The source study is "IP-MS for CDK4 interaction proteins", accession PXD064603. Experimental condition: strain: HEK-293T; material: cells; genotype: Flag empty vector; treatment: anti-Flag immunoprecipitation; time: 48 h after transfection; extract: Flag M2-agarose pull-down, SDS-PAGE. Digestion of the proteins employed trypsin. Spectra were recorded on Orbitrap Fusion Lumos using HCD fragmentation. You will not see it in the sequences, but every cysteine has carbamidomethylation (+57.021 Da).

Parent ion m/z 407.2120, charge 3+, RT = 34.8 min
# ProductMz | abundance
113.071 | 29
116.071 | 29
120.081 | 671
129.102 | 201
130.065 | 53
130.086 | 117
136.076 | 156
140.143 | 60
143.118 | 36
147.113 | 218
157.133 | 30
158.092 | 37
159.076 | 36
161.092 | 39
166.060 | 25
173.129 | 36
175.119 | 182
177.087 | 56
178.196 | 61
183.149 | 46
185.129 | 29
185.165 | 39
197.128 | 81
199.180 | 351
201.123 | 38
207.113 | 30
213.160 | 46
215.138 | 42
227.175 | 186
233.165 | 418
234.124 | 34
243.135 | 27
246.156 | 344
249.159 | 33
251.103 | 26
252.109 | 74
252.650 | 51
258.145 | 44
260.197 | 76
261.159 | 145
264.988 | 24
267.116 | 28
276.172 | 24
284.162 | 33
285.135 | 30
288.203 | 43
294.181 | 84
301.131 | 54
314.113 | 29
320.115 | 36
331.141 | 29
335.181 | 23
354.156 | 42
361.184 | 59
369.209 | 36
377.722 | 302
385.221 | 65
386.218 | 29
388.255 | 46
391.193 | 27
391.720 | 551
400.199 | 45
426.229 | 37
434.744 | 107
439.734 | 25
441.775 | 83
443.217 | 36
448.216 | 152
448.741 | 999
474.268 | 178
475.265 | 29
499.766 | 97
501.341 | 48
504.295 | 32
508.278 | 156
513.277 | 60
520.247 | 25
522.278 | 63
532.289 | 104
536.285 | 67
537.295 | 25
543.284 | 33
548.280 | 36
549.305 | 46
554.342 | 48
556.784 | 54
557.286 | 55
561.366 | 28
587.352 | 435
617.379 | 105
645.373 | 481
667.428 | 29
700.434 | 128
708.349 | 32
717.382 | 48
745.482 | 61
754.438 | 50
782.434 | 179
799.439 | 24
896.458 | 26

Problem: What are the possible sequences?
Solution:
1. LRDFLHNFSA (prob. 0.98)

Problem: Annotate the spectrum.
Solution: 448.741 = b7^2 | 120.081 = imm(F) | 391.720 = b6^2 | 645.373 = b5 | 782.434 = b6 | 617.379 = a5 | 532.289 = b4 | 385.221 = b3 | 522.278 = b8^2 | 177.087 = y2 | 557.286 = b9-H2O^2+i | 556.784 = b9-H2O^2 | 754.438 = a6 | 159.076 = y2-H2O | 504.295 = a4 | 439.734 = b7-H2O^2